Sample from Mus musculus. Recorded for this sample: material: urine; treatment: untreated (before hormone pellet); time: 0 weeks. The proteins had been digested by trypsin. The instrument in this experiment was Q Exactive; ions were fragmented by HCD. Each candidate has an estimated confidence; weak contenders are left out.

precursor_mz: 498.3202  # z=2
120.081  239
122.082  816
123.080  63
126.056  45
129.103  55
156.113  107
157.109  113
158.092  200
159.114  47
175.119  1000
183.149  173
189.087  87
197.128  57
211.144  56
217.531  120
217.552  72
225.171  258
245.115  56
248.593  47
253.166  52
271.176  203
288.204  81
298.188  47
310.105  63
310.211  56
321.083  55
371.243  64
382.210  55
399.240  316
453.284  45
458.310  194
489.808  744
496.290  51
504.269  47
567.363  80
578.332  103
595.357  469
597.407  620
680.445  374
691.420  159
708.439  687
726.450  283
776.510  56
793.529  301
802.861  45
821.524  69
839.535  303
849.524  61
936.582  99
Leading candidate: RIEPVLIR
ID confidence: very high, 99%
Modified residues: none | Elemental formula: C45H82N14O11 | Calculated monoisotopic mass: 994.6287 Da | Bond coverage: 7 of 7 | Measured neutral mass: 994.626 Da | Order not fixed by the main ion series: none
Assigned peaks: 175.119 y1, 489.808 precursor-NH3^2+, 708.439 b6, 597.407 y5, 595.357 b5, 680.445 a6, 399.240 b3, 839.535 y7, 793.529 a7, 726.450 y6, 271.176 y2-NH3, 158.092 y1-NH3, 691.420 b6-NH3, 157.109 y1-H2O, 578.332 b5-NH3, 288.204 y2, 567.363 a5, 821.524 b7, 371.243 a3, 197.128 internal PV, 310.211 internal PVL, 382.210 b3-NH3, 253.166 b2-NH3, 496.290 b4